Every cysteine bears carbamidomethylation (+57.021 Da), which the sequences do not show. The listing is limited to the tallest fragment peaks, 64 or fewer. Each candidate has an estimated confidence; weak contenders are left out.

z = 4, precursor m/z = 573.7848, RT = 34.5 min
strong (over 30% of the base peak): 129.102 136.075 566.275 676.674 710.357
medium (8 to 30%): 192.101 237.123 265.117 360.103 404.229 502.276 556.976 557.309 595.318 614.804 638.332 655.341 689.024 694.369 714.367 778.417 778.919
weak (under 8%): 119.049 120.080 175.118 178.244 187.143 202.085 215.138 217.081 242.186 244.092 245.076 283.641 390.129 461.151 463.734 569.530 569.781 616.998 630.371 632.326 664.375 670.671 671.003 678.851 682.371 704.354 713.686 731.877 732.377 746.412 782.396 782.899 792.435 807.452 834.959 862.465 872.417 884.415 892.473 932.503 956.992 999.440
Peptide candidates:
- YTDEDLKAKYEELKPM(ox)FR 99%
Calculated mass: 2291.1144 Da | Error: -1.9 ppm | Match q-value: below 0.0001 | Residues whose order the peaks leave open: Y10-E12, P15-F17
Peak identities: 120.080 imm(F); 136.075 imm(Y); 175.118 y1; 217.081 internal-TD; 237.123 a2; 242.186 internal-LK; 245.076 internal-DE; 265.117 b2; 283.641 y4(2+); 360.103 internal-DED; 404.229 y6(2+); 461.151 internal-TDED; 502.276 y4-CH4SO; 556.976 y13(3+); 557.309 y13(3+) 13C; 566.275 y4; 569.530 prec-NH3(4+); 569.781 prec-NH3(4+) 13C; 595.318 y14(3+); 614.804 y9(2+); 630.371 y5-CH4SO; 638.332 y15(3+); 676.674 y16(3+); 678.851 y10(2+); 682.371 y11-CH4SO(2+); 694.369 y5; 710.357 y17(3+); 714.367 y11(2+); 778.417 y12(2+); 778.919 y12(2+) 13C; 807.452 y6; 834.959 y13(2+); 892.473 y14(2+); 956.992 y15(2+)

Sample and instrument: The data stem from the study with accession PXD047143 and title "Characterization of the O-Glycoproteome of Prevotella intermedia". Sample from Prevotella intermedia ATCC 25611 = DSM 20706. The sample: strain: ATCC 25611. Proteolysis: trypsin. MS used: Orbitrap Fusion Lumos.